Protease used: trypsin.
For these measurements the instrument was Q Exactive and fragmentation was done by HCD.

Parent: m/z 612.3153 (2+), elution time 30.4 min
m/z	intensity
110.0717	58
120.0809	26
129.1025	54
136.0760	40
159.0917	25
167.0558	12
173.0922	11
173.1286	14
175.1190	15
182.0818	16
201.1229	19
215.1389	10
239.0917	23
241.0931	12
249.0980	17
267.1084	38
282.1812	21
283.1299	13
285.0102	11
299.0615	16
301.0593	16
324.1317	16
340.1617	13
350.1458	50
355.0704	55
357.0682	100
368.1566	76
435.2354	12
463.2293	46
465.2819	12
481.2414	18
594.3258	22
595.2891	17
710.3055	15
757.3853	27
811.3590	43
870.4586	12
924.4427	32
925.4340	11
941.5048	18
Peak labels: 175.1190 (y1 +R) | 595.2891 (y4 +EQY) | 710.3055 (y5 +D) | 811.3590 (y6 +T) | 924.4427 (y7 +L) | 201.1229 (b2 +LS) | 282.1812 (b3-H2O) | 173.1286 (a2) | 136.0760 (imm(Y))
Sequence: LSVLTDEQYR
Assignment confidence: high, 99%
Chemical formula: C53H86N14O19; Cleavages seen: 6 of 9; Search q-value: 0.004; Observed mass: 1222.616 Da; Stretches of unproven order: L1-S2, E7-Y9